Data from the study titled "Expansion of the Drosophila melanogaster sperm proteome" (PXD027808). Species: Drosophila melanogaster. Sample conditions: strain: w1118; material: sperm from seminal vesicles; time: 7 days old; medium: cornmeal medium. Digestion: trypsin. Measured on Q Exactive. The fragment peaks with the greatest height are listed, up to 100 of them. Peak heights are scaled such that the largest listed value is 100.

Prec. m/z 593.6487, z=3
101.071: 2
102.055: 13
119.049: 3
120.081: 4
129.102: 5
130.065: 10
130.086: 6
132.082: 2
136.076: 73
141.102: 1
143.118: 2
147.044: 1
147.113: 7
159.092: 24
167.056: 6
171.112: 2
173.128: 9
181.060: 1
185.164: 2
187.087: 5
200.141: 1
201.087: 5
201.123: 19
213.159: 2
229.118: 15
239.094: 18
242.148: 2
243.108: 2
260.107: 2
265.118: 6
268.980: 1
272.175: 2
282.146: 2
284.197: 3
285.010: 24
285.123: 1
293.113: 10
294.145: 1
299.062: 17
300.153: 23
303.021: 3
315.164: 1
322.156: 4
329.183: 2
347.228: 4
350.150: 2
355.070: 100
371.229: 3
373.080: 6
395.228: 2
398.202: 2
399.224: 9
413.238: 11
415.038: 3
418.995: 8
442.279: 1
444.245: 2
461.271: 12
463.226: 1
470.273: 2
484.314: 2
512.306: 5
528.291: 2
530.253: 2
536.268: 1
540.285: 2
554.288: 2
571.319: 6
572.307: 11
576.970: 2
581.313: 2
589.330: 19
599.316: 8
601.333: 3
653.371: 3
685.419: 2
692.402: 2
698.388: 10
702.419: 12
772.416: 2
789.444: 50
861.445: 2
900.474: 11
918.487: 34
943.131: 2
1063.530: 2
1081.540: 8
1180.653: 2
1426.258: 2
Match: VEAVLWYESLQNSLK, 99%
Modified residues: none; Molecular formula: C82H127N19O25; Calculated monoisotopic mass: 1777.9251 Da; Precursor error: -0.4 ppm; Share of listed intensity explained: 63%; Backbone bonds with an ion: 12 of 14; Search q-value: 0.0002; Residues the ladder does not order: V1-E2, S13-L14
Explained peaks: imm Y = 136.076, y7 = 789.444, y8 = 918.487, imm W = 159.092, b3 = 300.153, a2 = 201.123, y5 = 589.330, b2 = 229.118, imm E = 102.055, y4 = 461.271, y6 = 702.419, y5-NH3 = 572.307, y8-H2O = 900.474, int. EAVL = 413.238, b6 = 698.388, int. YE = 293.113, b4 = 399.224, y9 = 1081.540, y1 = 147.113, y5-H2O = 571.319, int. YE-CO = 265.118, y1-NH3 = 130.086, int. EA = 201.087, y1-H2O = 129.102, b5 = 512.306, y3 = 347.228, int. WY-CO = 322.156, int. AVL = 284.197, a4 = 371.229, y7++ = 395.228, int. VL = 213.159, b7 = 861.445, a5 = 484.314, int. WY = 350.150, int. LQ = 242.148, int. AV-CO = 143.118, imm Q = 101.071, y7-NH3 = 772.416, y9-H2O = 1063.530, int. VL-CO = 185.164, int. SLQ = 329.183, int. AVLW = 470.273, b3-H2O = 282.146, int. AV = 171.112, y4-NH3 = 444.245, int. QN = 243.108, int. NSL = 315.164